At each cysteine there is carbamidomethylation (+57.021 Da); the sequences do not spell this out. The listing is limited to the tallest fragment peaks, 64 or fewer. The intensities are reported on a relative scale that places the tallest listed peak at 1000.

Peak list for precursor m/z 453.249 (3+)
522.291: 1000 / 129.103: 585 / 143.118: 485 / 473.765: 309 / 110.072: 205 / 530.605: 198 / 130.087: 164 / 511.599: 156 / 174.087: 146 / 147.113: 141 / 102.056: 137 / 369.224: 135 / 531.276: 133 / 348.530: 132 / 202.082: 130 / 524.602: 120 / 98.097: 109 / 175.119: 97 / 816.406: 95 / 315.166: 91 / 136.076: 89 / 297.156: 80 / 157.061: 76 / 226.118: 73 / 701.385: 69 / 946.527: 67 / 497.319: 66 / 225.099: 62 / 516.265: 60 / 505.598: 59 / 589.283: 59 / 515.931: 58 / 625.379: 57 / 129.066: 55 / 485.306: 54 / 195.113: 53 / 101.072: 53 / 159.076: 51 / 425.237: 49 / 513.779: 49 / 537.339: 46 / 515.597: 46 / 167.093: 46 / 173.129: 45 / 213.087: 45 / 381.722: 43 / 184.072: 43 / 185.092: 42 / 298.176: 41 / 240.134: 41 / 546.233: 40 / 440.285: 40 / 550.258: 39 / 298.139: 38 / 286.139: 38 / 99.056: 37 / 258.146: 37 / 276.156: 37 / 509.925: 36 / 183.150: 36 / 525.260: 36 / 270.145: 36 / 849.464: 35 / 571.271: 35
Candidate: NSLPPSHQKPPR
Confidence: 0.99
Chemical formula: C59H96N20O17
Bonds covered: 9 of 11
Taxon: Homo sapiens
Observed mass: 1356.725 Da
Order not fixed by the main ion series: N1-S2
Peak identities: 175.119 -> y1, 369.224 -> y3, 497.319 -> y4, 625.379 -> y5, 381.722 -> y6²⁺, 849.464 -> y7, 425.237 -> y7²⁺, 946.527 -> y8, 473.765 -> y8²⁺, 522.291 -> y9²⁺, 348.530 -> y9³⁺, 202.082 -> b2, 315.166 -> b3, 513.779 -> y9-NH3²⁺, 184.072 -> b2-H2O, 297.156 -> b3-H2O, 298.139 -> b3-NH3, 174.087 -> a2, 298.176 -> internal SLP, 101.072 -> imm Q, 110.072 -> imm H

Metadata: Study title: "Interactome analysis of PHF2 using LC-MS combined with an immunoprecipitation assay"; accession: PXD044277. Origin (species): Homo sapiens. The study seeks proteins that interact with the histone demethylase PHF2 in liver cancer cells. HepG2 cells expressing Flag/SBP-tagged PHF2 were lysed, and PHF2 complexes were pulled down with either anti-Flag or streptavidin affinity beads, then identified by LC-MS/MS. Experimental condition: strain: HepG2; material: cells; genotype: overexpression of Flag/SBP-tagged PHF2; extract: streptavidin affinity pull-down; treatment: bait: Flag/SBP-PHF2. Proteins were cut into peptides with trypsin. Instrument: Q Exactive (fragmentation by HCD).